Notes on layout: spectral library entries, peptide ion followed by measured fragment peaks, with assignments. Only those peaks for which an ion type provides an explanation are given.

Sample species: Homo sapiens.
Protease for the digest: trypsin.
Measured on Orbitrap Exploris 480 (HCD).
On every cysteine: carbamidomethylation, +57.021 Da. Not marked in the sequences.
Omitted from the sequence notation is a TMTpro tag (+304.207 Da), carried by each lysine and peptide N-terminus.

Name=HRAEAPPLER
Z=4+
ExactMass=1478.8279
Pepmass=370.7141
     Mass intensity assignment
-----------------------------
  514.298       381        y4
  497.271        38    y4-NH3
  435.249       628      b5^2
  417.246       233        y3
  399.731       999      b4^2
  391.217        49  b4-NH3^2
  335.210        42      b3^2
  326.696        37  b3-NH3^2
  304.162       156        y2
  299.691        73      b2^2
  291.178        57  b2-NH3^2
  290.502        39      b5^3
  287.135        59    y2-NH3
  286.151        34    y2-H2O
  266.823        76      b4^3
  243.134        38    int LE
  215.139        34 int LE-CO
  211.144        30    int PL
  183.149        84 int PL-CO
  175.119       311        y1
  158.092        54    y1-NH3
  112.087        41 immonium R-NH3
ID confidence: 99%